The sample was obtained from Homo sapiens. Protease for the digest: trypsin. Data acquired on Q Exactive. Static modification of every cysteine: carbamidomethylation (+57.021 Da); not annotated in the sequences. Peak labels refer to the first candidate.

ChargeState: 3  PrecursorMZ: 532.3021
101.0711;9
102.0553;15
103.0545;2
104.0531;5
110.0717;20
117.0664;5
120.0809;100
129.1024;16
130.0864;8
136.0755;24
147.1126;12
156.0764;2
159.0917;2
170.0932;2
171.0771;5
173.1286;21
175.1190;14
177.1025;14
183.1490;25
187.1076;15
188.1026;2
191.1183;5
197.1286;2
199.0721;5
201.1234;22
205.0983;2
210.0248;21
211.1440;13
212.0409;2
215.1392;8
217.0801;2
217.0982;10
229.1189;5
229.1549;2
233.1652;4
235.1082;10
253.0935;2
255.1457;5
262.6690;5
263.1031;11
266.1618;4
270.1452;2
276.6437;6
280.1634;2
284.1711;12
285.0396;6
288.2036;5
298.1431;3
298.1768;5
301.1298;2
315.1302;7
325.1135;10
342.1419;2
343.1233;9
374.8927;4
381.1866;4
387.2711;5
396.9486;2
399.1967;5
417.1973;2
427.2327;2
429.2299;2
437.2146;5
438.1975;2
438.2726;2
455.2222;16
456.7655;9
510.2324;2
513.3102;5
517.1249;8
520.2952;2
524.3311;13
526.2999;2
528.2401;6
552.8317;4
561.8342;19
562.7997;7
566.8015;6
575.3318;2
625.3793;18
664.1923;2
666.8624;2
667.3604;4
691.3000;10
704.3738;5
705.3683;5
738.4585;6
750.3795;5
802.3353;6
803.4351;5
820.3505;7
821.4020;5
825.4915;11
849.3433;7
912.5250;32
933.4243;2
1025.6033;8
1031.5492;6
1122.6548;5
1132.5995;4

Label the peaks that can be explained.
a1 = 101.0711 | immonium H = 110.0717 | y1 = 175.1190 | a2 = 188.1026 | b2-17 = 199.0721 | y4^2+ = 262.6690 | internal SLP-18 = 280.1634 | y2 = 288.2036 | internal SLP = 298.1768 | b4-18 = 342.1419 | b4-17 = 343.1233 | y3 = 387.2711 | b5-18 = 455.2222 | y8^2+ = 456.7655 | y9^2+ = 513.3102 | y4 = 524.3311 | parent-18^3+ = 526.2999 | y10-18^2+ = 552.8317 | y10^2+ = 561.8342 | y5 = 625.3793 | y6 = 738.4585 | y7 = 825.4915 | y8 = 912.5250 | y9 = 1025.6033 | y10 = 1122.6548

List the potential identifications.
QSGSLPLSSLTHVLR 99%

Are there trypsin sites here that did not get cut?
None present.